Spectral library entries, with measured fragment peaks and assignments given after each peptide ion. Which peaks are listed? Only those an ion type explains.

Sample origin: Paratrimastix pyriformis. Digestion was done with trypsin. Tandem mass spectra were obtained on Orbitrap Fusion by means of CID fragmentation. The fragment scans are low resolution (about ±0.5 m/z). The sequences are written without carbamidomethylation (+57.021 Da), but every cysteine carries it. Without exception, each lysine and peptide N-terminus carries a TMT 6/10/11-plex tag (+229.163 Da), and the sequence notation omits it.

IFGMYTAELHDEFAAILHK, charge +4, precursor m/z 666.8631
513.32: 100 [y2]
376.36: 48 [y1]
636.99: 46 [y9++]
626.46: 36 [y3]
892.87: 35 [b13++]
470.90: 34 [y10+++]
257.27: 31 [y2++]
514.35: 25 [y2 iso1]
927.84: 24 [b14++]
508.58: 22 [y11+++]
1077.03: 20 [b17++]
764.03: 17 [b18+++]
826.73: 17 [y12++]
841.49: 16 [b5]
678.31: 16 [b4]
579.60: 16 [y8++]
313.75: 15 [y3++]
862.04: 15 [y13++]
818.98: 14 [b12++]
1142.62: 14 [b8]
1143.69: 13 [b8 iso1]
627.37: 10 [y3 iso1]
1255.72: 9 [b9]
377.40: 8 [y1 iso1]
942.44: 8 [b6]
547.24: 6 [b3]
842.43: 5 [b5 iso1]
Certainty: 99%

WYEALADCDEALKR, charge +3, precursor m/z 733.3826
561.06: 100 [y7++]
892.39: 49 [b5]
423.47: 48 [y5++]
1078.55: 25 [b7]
1012.77: 22 [b13++]
358.89: 19 [y4++]
708.28: 14 [b3]
810.55: 13 [y12++]
779.35: 12 [b4]
745.93: 9 [y11++]
416.18: 9 [b1]
515.39: 8 [y2-NH3]
893.53: 7 [b5 iso1]
963.44: 6 [b6]
551.18: 6 [a2]
653.83: 5 [y9++]
709.35: 5 [b3 iso1]
579.19: 5 [b2]
628.34: 4 [y3-NH3]
780.46: 4 [b4 iso1]
845.51: 3 [y5]
1120.59: 3 [y7]
388.28: 3 [a1]
690.35: 3 [b3-H2O]
699.41: 3 [y4-NH3]
716.37: 2 [y4]
846.45: 2 [y5 iso1]
417.27: 2 [b1 iso1]
Certainty: 99%

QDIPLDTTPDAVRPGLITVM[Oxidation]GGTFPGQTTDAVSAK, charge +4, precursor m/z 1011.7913
1371.67: 100 [b24++]
534.31: 56 [y3]
826.33: 43 [b13++]
652.21: 35 [y11++]
1303.81: 31 [y11]
1017.01: 29 [b17++]
376.33: 25 [y1]
1304.76: 22 [y11 iso1]
633.33: 18 [y4]
1197.26: 17 [y22++]
447.33: 17 [y2]
994.55: 16 [b7-H2O]
1116.71: 15 [b19++]
704.45: 15 [y5]
1021.57: 15 [y8]
1285.79: 14 [y11-H2O]
920.40: 13 [y7]
535.31: 11 [y3 iso1]
960.37: 10 [b16++]
Certainty: 99%

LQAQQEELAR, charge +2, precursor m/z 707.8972
699.24: 100 [precursor-H2O++]
1072.63: 84 [y9]
1056.64: 78 [b7]
927.55: 63 [b6]
944.58: 55 [y8]
471.35: 51 [b2]
488.26: 50 [y4]
670.32: 50 [b4]
343.27: 44 [b1]
1240.71: 43 [b9]
359.25: 40 [y3]
798.43: 39 [b5]
1169.71: 29 [b8]
542.35: 28 [b3]
315.31: 21 [a1]
1055.55: 21 [y9-NH3]
873.49: 17 [y7]
745.41: 15 [y6]
617.32: 11 [y5]
342.28: 11 [y3-NH3]
1073.63: 10 [y9 iso1]
1054.48: 9 [y9-H2O]
470.24: 8 [y4-H2O]
514.32: 8 [a3]
443.28: 7 [a2]
856.59: 7 [y7-NH3]
899.53: 7 [a6]
1241.64: 6 [b9 iso1]
855.38: 6 [y7-H2O]
489.13: 6 [y4 iso1]
229.18: 6 [y2-NH3]
642.45: 6 [a4]
Certainty: 99%